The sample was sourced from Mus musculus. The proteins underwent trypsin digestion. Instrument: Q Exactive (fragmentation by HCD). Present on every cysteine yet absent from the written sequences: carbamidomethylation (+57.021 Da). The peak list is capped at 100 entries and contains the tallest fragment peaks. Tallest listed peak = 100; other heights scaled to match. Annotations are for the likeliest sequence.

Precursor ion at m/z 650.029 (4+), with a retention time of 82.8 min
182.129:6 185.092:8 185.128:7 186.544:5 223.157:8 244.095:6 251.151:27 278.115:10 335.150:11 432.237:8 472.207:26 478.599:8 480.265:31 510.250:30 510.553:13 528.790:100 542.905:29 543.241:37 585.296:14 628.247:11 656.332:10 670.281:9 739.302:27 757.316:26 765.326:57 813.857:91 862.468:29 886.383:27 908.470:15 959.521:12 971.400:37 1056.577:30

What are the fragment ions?
335.150 (y2 +CR), 472.207 (y3 +H), 585.296 (y4 +L), 656.332 (y5 +A), 886.383 (y7 +DD), 765.326 (y13 2+), 510.553 (y13 3+), 813.857 (y14 2+ +P), 542.905 (y14 3+), 251.151 (b2 +HL), 510.250 (b4 +CV), 670.281 (b5 +C), 757.316 (b6 +S), 971.400 (b8 +VD), 739.302 (b6-H2O), 223.157 (a2), 185.128 (int AL), 543.241 (y14 3+ isotope)

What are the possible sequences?
HLCVCSVDPPGCTDIDDALHCR
ID confidence: good
Other candidates: n/a

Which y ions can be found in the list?
y2, y3, y4, y5, y7, y13 and y14.

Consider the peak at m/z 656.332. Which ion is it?
That peak, m/z 656.332, is y5: the last 5 residues (ALHCR), charge 1+.